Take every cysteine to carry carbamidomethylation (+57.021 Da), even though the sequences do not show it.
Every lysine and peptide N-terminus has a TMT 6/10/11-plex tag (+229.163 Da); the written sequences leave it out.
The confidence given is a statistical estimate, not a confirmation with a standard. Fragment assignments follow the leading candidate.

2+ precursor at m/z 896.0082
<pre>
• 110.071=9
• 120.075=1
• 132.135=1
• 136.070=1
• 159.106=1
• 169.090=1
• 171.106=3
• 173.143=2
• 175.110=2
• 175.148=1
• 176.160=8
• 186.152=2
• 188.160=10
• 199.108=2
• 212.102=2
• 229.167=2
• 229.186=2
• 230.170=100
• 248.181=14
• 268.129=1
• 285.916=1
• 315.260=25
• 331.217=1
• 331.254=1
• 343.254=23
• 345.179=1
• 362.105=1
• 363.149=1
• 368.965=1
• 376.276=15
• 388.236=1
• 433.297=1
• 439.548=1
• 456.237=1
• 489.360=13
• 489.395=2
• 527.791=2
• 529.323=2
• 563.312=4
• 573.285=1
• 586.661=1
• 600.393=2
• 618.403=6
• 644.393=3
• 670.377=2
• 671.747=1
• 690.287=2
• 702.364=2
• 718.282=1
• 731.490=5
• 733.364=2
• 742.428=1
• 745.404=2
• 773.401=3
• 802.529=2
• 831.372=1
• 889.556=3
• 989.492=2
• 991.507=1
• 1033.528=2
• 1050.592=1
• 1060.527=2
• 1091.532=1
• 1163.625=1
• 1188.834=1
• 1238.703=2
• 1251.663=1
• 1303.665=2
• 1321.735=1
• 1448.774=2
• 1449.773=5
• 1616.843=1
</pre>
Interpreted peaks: 376.276: y1+ +K, 489.360: y2+ +L, 618.403: y3+ +E, 731.490: y4+ +L, 802.529: y5+ +A, 889.556: y6+ +S, 1163.625: y9+ +GGC, 1448.774: y12+ +PTS, 343.254: b1+ +L, 742.428: b6+, 989.492: b8+ +CS, 1060.527: b9+ +A, 600.393: y3-H2O+, 315.260: a1+, 230.170: cleaved tag
Likeliest peptide: LPTSGGCSALELK - confident, 99%
Mods: only the fixed ones; Cleavages seen: 9 of 12; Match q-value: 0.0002; Taxon: Homo sapiens; Neutral mass: 1790.002 Da

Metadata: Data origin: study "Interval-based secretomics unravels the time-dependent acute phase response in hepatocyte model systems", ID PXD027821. This sample is of Homo sapiens origin. The study measures time-resolved protein secretion of the hepatocyte cell lines HepG2 and HepaRG after acute-phase stimulation with IL1b or IL6, using short serum-free collection windows over several days. It also tests ADAM and matrix metalloprotease inhibitors, such as TAPI-0, for their effect on cell surface shedding. Samples were multiplexed with TMT labels. Cleavage enzyme: trypsin. Mass spectrometer: Q Exactive.